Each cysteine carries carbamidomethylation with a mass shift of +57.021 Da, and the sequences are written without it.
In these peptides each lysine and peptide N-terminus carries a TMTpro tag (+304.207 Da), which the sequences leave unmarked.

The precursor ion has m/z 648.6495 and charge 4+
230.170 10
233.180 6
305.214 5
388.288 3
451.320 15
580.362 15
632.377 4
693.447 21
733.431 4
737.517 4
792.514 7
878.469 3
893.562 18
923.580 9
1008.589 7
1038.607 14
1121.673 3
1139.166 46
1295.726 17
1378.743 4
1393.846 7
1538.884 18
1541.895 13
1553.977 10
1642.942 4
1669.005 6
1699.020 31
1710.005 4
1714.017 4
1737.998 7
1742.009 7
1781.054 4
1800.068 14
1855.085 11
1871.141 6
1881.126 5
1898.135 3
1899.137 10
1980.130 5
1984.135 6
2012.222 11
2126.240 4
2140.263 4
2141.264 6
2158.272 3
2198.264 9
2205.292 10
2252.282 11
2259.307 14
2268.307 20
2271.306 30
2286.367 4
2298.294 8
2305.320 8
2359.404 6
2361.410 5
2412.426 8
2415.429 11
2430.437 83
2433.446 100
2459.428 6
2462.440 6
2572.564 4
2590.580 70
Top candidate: KAN(+0.98)DKLDTVLEK, 98%
Calculated monoisotopic mass: 2590.5688 Da
Backbone bonds with an ion: 10 of 11
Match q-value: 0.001
Protein: Microtubule-associated protein 2 (Map2, P15146)
Organism: Rattus norvegicus
Annotation: 1699.02 is b7, 693.45 is y3, 893.56 is y5, 451.32 is y1, 580.36 is y2, 1038.61 is b4, 1800.07 is b8, 2012.22 is b10, 1899.14 is b9, 1553.98 is y8, 923.58 is b3, 792.51 is y4, 1008.59 is y6, 1871.14 is a9, 1669.01 is y9, 2141.26 is b11, 305.21 is intact tag, 1881.13 is b9-H2O, 737.52 is b1, 1121.67 is y7

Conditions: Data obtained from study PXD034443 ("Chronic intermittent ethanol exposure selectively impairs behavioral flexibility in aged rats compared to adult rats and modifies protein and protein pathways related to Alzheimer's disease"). The sample originates from Rattus norvegicus. Conditions of this sample: material: hippocampus; time: aged (70 weeks old at start); tmt mix: ethanol gavage and water gavage rats; fraction: 6. The protein sample was treated with trypsin for digestion. Run on Q Exactive HF.